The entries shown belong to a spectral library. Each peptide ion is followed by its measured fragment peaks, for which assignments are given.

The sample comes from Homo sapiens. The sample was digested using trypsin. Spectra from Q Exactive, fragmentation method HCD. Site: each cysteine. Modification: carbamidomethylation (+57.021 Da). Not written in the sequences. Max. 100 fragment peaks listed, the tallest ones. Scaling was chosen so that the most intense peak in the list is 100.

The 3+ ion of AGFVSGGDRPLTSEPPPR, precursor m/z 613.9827
120.0806:100 (imm F) / 733.3692:57 (y14 2+) / 466.2753:53 (y4) / 276.1333:25 (b3) / 101.0711:18 (a2) / 1000.4628:17 / 782.9037:16 (y15 2+) / 689.8538:14 (y13 2+) /
219.1485:10 (internal FV-CO) / 575.3198:8 (y10 2+) / 993.5288:7 (y9) / 1051.5012:7 / 119.0812:5 / 972.4733:5 / 347.2063:5 (a4) / 1099.5259:5 /
449.2501:5 (y4-NH3) / 217.1362:5 / 133.0428:5 / 231.1121:5 / 131.0813:5 / 216.0972:5 / 849.4418:4 / 155.1268:4 /
199.1800:4 / 913.4304:4 / 177.1016:4 (internal GF-CO) / 352.1964:4 (y3-NH3) / 473.2067:4 / 129.0656:4 (b2) / 159.0757:4 / 262.0850:3 /
964.4633:3 / 110.0711:3 / 269.1243:3 / 268.2093:3 / 175.1187:3 (y1) / 287.1328:3 / 606.2700:3 / 369.2225:3 (y3) /
187.1075:3 (internal VS) / 656.7932:3 / 205.0970:3 (internal GF) / 113.0708:3 / 185.1643:3 / 1211.5227:3 / 137.1162:3 / 1312.5687:2 /
885.4432:2 / 215.1390:2 (internal LT) / 724.3640:2 (y14-H2O 2+) / 137.1029:2 / 171.0760:2 / 184.1078:2 / 141.0654:2 / 187.1431:2 (internal LT-CO) /
245.1314:2 / 158.0914:2 (y1-NH3) / 167.0808:2 / 147.1121:2 / 682.3488:2 (y6) / 582.2473:2 / 112.0868:2 (imm R-NH3) / 661.3458:2 (y12 2+) /
105.0658:2 / 136.0752:2 / 518.3521:2 / 304.1632:2 (internal GFV) / 129.1019:2 / 232.1125:2 / 255.1445:2 (y2-NH3) / 381.2948:2 /
247.1426:2 (internal FV) / 172.1146:2 / 309.1910:2 / 260.1054:2 / 103.0543:2 / 234.0891:1 / 272.1711:1 (y2) / 375.2034:1 (b4) /
198.0865:1 / 457.2151:1 / 157.1076:1 (y1-H2O) / 678.3788:1 / 363.0919:1
Assignment confidence: almost certain, 99%